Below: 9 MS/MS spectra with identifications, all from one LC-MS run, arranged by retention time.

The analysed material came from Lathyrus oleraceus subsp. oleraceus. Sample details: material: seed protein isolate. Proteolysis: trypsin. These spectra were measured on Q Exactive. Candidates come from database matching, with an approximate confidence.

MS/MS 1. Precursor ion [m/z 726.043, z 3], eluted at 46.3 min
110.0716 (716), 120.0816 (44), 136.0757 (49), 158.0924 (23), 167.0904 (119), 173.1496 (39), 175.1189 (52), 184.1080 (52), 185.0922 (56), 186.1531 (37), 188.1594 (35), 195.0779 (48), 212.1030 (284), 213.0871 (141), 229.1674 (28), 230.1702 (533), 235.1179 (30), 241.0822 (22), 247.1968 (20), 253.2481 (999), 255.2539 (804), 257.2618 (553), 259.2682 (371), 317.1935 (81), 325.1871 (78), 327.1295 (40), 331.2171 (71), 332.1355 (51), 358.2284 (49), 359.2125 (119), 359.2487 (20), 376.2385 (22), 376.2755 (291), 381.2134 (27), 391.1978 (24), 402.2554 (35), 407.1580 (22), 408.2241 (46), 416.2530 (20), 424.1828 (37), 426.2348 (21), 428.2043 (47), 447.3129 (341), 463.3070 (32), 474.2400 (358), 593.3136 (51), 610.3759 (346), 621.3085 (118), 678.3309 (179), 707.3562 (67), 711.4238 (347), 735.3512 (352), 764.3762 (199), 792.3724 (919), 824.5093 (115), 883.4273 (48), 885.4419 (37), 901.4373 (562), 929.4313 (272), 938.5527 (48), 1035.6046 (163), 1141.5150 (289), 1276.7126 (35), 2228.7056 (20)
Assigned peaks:
110.07  imm. H
120.08  imm. F
136.08  imm. Y
184.11  int PN-CO
185.09  int PD-CO
212.10  int PN
213.09  int PD
230.17  whole tag
235.12  int HP
325.19  int PNL
327.13  int DPN
331.22  a_1
359.21  b_1
359.25  y_1-NH3
376.28  y_1
424.18  int PDPN
426.23  int PNLT
447.31  y_2
474.24  b_2
593.31  a_3
610.38  y_3
621.31  b_3
678.33  b_4
707.36  a_5
711.42  y_4
735.35  b_5
764.38  a_6
792.37  b_6
824.51  y_5
901.44  a_7
929.43  b_7
938.55  y_6
1035.60  y_7
1141.52  b_9
Best hit: (tmt)-EDFGGGHPDPNLTYAK(tmt), firm
Modifications: a TMT 6/10/11-plex tag on the N-terminus and a TMT 6/10/11-plex tag on K16
Backbone bonds with an ion: 14 of 15
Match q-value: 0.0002
Precursor neutral mass: 2175.107 Da

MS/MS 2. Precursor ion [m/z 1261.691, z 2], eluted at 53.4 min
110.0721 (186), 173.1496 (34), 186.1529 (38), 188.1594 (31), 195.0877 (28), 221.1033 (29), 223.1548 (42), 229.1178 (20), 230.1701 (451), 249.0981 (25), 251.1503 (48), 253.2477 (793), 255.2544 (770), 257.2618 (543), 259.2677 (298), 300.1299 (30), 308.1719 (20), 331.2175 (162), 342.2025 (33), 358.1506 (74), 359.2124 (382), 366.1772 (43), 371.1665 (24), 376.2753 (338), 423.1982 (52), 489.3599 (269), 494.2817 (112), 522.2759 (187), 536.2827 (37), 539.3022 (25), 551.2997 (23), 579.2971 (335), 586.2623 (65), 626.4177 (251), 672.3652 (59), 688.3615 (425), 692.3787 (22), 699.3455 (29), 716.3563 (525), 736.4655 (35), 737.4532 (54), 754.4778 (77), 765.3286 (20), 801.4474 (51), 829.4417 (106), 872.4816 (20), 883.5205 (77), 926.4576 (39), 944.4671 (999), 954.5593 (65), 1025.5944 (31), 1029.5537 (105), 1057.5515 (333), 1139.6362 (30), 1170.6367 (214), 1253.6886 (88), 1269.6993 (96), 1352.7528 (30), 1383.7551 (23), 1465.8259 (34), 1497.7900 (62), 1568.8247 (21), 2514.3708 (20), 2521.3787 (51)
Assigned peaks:
110.07  imm. H
195.09  int GH
223.15  int HI-CO
229.12  int ID
230.17  whole tag
251.15  int HI
300.13  int NNA
308.17  int GHI
331.22  a_1
342.20  int IDI
358.15  int YGH
359.21  b_1
366.18  int HID
371.17  int NNAA
376.28  y_1
423.20  int GHID
489.36  y_2
494.28  a_2
522.28  b_2
551.30  a_3
579.30  b_3
626.42  y_3
688.36  a_4
692.38  b_10++
716.36  b_4
736.47  y_4-H2O
737.45  y_4-NH3
754.48  y_4
801.45  a_5
829.44  b_5
883.52  y_5
926.46  b_6-H2O
944.47  b_6
954.56  y_6
1025.59  y_7
1029.55  a_7
1057.55  b_7
1139.64  y_8
1170.64  b_8
1253.69  y_9
1269.70  b_9
1352.75  y_10
1383.76  b_10
1465.83  y_11
1497.79  b_11
1568.82  b_12
Best hit: (tmt)-EYGHIDILVNNAAEQHLK(tmt), firm
Modifications: a TMT 6/10/11-plex tag on the N-terminus and a TMT 6/10/11-plex tag on K18
Backbone bonds with an ion: 17 of 17
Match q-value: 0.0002
Species: Pisum sativum
Precursor neutral mass: 2521.367 Da

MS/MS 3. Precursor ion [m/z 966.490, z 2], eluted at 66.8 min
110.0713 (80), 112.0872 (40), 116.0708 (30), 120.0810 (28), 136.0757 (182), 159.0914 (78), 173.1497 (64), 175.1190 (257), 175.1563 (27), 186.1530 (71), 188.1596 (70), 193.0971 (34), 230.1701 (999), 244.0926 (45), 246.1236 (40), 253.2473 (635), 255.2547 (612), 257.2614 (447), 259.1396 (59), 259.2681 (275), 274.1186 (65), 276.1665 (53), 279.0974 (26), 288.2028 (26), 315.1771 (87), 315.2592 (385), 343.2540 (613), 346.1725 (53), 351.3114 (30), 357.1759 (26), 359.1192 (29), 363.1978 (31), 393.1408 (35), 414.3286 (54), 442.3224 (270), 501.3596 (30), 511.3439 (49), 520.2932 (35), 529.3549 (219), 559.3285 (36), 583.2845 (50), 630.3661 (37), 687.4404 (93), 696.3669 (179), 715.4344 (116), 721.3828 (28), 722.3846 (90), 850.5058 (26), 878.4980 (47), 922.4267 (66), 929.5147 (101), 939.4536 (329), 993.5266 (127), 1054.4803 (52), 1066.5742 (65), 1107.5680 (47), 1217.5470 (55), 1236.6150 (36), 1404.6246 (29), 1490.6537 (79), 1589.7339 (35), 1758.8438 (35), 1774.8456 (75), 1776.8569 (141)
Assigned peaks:
112.09  imm. R-NH3
136.08  imm. Y
159.09  imm. W
175.12  y_1
230.17  whole tag
244.09  int NE
246.12  int SW-CO
259.14  y_2-NH3
274.12  int SW
276.17  y_2
279.10  int YD
315.26  a_1
343.25  b_1
346.17  y_3-NH3
357.18  int NEL
359.12  int DNE
363.20  y_3
393.14  int YDN
414.33  a_2
442.32  b_2
501.36  a_3
511.34  b_3-H2O
529.35  b_3
583.28  y_5
687.44  a_4
696.37  y_6
715.43  b_4
850.51  a_5
878.50  b_5
922.43  y_8-NH3
939.45  y_8
993.53  b_6
1054.48  y_9
1107.57  b_7
1217.55  y_10
1236.62  b_8
1490.65  y_12
1589.73  y_13
Best hit: (tmt)-LVSWYDNELGYSTR, firm
Modifications: a TMT 6/10/11-plex tag on the N-terminus
Backbone bonds with an ion: 12 of 13
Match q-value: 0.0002
Precursor neutral mass: 1930.965 Da

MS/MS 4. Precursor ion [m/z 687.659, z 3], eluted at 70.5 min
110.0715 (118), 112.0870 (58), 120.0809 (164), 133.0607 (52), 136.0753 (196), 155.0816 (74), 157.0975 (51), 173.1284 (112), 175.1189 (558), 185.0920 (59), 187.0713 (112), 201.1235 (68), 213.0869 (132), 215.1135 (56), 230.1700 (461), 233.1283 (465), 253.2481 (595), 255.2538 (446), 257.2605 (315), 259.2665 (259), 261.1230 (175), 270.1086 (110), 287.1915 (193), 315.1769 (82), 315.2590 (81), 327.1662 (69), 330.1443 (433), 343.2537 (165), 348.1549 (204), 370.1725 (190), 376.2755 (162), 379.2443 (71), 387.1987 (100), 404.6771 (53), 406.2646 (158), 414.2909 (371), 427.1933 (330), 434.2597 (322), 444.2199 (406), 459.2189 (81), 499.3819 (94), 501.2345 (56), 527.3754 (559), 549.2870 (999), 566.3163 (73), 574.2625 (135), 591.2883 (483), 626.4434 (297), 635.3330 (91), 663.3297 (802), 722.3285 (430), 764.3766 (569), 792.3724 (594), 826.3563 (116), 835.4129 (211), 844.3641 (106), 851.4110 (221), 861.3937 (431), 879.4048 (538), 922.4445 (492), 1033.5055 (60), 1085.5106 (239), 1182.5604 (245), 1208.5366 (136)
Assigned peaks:
112.09  imm. R-NH3
120.08  imm. F
136.08  imm. Y
155.08  int GP
157.10  int SP-CO
173.13  int SI-CO
175.12  y_1
185.09  int SP
201.12  int SI
213.09  int PD
230.17  whole tag
233.13  int PY-CO
261.12  int PY
270.11  int GPD
287.19  b_1
330.14  int SPY-H2O
348.15  int SPY
370.17  y_3-NH3
387.20  y_3
406.26  a_2
427.19  y_4-NH3
434.26  b_2
444.22  y_4
549.29  b_3
574.26  y_5-NH3
591.29  y_5
635.33  a_4
663.33  b_4
722.33  y_6
764.38  a_5
792.37  b_5
835.41  y_7
851.41  a_6
861.39  b_6-H2O
879.40  b_6
922.44  y_8
1085.51  y_9
1182.56  y_10
1208.54  b_9-H2O
Best hit: (tmt)-GFDNESPYSIMFGPDR, firm
Modifications: a TMT 6/10/11-plex tag on the N-terminus
Backbone bonds with an ion: 14 of 15
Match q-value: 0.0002
Species: Pisum sativum
Precursor neutral mass: 2059.955 Da

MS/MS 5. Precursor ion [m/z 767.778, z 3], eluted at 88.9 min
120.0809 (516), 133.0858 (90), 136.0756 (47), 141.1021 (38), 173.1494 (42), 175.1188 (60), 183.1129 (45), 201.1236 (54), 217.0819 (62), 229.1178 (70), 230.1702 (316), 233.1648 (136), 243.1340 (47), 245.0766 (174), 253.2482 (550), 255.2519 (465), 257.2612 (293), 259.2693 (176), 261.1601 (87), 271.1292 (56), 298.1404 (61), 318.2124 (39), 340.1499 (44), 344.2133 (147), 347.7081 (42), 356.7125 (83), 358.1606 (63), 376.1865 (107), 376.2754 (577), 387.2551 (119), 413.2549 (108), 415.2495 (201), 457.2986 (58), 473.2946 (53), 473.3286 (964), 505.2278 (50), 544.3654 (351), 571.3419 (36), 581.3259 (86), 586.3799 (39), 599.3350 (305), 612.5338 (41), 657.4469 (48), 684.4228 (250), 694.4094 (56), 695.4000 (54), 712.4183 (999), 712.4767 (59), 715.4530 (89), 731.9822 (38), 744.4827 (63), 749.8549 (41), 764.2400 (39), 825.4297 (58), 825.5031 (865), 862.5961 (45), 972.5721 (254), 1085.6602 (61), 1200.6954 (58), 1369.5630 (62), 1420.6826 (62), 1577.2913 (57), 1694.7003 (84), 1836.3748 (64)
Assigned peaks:
120.08  imm. F
183.11  int SI-H2O
201.12  int SI
217.08  int DE-CO
229.12  int ID
230.17  whole tag
233.16  int IF-CO
243.13  int EI
245.08  int DE
261.16  int IF
340.15  int IDE-H2O
344.21  b_1
358.16  int IDE
376.19  int FID
376.28  y_1
387.26  a_2
415.25  b_2
473.33  y_2
505.23  int FIDE
544.37  y_3
571.34  a_4
581.33  b_4-H2O
599.34  b_4
657.45  y_4
684.42  a_5
694.41  b_5-H2O
712.42  b_5
744.48  y_5
825.50  b_6
972.57  b_7
1085.66  b_8
Best hit: (tmt)-NAPSIIFIDEIDSIAPK(tmt), firm
Modifications: a TMT 6/10/11-plex tag on the N-terminus and a TMT 6/10/11-plex tag on K17
Backbone bonds with an ion: 12 of 16
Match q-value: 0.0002
Precursor neutral mass: 2300.312 Da

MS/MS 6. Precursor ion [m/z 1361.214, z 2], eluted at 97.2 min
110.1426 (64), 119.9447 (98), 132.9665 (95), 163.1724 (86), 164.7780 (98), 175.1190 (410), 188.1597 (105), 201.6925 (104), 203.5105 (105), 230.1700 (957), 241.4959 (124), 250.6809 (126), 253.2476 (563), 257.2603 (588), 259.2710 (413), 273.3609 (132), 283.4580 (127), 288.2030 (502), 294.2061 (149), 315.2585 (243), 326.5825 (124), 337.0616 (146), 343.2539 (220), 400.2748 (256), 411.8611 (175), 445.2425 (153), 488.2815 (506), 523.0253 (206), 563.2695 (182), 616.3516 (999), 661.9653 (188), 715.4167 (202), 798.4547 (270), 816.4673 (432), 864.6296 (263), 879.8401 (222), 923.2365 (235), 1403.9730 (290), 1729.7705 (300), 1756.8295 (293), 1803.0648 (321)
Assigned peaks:
175.12  y_1
230.17  whole tag
288.20  y_2
315.26  a_1
343.25  b_1
400.27  b_2
488.28  y_4
616.35  b_4
715.42  b_5
798.45  b_6-H2O
816.47  b_6
Best hit: (tmt)-IGSEVTVVEFASEIVPTMDAEIR, good
Modifications: a TMT 6/10/11-plex tag on the N-terminus
Backbone bonds with an ion: 8 of 22
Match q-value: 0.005
Species: Pisum sativum
Precursor neutral mass: 2720.413 Da

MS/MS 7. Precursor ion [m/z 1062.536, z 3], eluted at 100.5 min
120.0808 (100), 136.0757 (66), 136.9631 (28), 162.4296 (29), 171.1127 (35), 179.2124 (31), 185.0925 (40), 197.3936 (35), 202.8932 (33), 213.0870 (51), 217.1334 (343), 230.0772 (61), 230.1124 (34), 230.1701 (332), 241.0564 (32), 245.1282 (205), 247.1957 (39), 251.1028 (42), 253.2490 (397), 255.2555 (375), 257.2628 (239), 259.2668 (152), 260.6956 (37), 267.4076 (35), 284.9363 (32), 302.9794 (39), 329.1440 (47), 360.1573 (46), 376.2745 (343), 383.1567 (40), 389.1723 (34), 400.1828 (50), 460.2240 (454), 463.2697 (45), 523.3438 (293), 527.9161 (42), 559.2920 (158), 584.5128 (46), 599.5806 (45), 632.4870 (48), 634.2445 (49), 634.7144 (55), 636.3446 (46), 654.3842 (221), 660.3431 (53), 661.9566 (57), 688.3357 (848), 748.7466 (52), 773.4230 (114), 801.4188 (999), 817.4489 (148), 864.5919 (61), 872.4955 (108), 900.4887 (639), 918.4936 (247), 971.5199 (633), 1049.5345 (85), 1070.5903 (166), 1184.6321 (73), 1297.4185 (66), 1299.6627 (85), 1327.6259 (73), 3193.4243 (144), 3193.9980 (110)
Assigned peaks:
120.08  imm. F
136.08  imm. Y
171.11  int VA
185.09  int DP-CO
213.09  int DP
217.13  int PF-CO
230.08  int ND
230.17  whole tag
245.13  int PF
329.14  int VND
360.16  int DPF
376.27  y_1
400.18  int AVND
460.22  b_2
523.34  y_2
559.29  b_3
654.38  y_3
660.34  a_4
688.34  b_4
773.42  a_5
801.42  b_5
817.45  y_4
872.50  a_6
900.49  b_6
918.49  y_5
971.52  b_7
1049.53  y_6
1070.59  b_8
1184.63  b_9
1299.66  b_10
1327.63  y_8
Best hit: (tmt)-DDVELVAVNDPFITTDYMTYMFK(tmt), firm
Modifications: a TMT 6/10/11-plex tag on the N-terminus and a TMT 6/10/11-plex tag on K23
Backbone bonds with an ion: 16 of 22
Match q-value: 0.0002
Precursor neutral mass: 3184.586 Da

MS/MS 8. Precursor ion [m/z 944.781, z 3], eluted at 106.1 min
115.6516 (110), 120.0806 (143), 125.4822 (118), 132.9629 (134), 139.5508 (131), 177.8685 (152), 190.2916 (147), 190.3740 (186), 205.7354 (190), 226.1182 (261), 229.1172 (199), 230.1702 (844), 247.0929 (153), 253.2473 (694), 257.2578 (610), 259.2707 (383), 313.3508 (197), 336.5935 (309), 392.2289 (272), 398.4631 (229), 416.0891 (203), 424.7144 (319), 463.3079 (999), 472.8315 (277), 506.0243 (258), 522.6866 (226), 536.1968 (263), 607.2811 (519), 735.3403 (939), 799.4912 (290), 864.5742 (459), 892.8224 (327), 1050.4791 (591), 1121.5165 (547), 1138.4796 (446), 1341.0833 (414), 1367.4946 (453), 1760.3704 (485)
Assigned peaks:
230.17  whole tag
463.31  y_2
607.28  b_3
735.34  b_4
1050.48  b_7
1121.52  b_8
Best hit: [+229.1629]-LC[+45.9877]DQISDAILDAC[+45.9877]LEQDSDSK[+229.1629], good
Species: Pisum sativum
Precursor neutral mass: 2831.321 Da

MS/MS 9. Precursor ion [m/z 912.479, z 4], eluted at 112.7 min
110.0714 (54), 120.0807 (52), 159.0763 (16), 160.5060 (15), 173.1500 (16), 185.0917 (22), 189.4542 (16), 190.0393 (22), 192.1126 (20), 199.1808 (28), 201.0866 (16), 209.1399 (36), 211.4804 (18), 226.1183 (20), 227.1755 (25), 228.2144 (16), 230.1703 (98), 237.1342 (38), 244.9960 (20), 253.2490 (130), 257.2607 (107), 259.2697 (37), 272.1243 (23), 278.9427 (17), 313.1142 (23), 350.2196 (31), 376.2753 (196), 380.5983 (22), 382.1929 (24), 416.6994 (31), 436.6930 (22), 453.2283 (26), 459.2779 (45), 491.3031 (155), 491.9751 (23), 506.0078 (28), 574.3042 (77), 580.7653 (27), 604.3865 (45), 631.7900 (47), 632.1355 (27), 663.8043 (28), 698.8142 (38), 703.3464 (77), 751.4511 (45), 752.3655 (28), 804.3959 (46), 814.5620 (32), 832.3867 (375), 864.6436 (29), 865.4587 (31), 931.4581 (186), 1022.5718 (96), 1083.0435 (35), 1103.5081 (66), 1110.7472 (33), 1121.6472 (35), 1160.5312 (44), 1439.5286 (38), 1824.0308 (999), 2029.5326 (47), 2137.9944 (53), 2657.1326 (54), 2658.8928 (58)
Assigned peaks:
110.07  imm. H
120.08  imm. F
230.17  whole tag
272.12  int VGD
350.22  int LHV
376.28  y_1
382.19  int MLH
459.28  b_2
491.30  y_2
574.30  b_3
604.39  y_3
703.35  b_4
751.45  y_4
804.40  a_5
832.39  b_5
931.46  b_6
1022.57  y_7
1103.51  b_8
1121.65  y_8
1160.53  b_9
Best hit: (tmt)-TQDEEVGDGTTSVIILAGEMLHVAEAFIDK(tmt), good
Modifications: a TMT 6/10/11-plex tag on the N-terminus and a TMT 6/10/11-plex tag on K30
Backbone bonds with an ion: 13 of 29
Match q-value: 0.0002
Species: Pisum sativum
Precursor neutral mass: 3645.887 Da